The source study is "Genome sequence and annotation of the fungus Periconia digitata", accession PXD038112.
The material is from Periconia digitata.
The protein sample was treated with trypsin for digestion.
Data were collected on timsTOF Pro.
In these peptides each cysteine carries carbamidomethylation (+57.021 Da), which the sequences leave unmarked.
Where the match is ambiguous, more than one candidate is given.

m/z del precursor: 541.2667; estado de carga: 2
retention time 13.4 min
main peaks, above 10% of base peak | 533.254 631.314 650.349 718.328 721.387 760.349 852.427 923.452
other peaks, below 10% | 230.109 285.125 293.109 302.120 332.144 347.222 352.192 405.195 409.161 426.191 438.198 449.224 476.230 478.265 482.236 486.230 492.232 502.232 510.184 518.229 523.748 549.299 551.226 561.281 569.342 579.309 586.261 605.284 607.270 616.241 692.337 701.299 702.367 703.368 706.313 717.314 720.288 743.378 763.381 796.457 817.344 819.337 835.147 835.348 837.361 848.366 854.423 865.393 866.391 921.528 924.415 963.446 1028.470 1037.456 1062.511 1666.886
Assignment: TQMATAMVTK, probability 99%
Chemical formula: C44H80N12O15S2
Calculated monoisotopic mass: 1080.5308 Da
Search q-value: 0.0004
Protein match: AAA+ ATPase domain-containing protein (PDIGIT_LOCUS6185, A0A9W4UD28)
Neutral mass: 1080.519 Da
Ions assigned: b2 at 230.109 | y3 at 347.222 | y7-18^2 at 352.192 | y4 at 478.265 | y9-17^2 at 482.236 | y5 at 549.299 | b6-18 at 586.261 | y6 at 650.349 | y7-18 at 703.368 | b7-18 at 717.314 | y7 at 721.387 | b8-17 at 817.344 | y8 at 852.427 | y9-17 at 963.446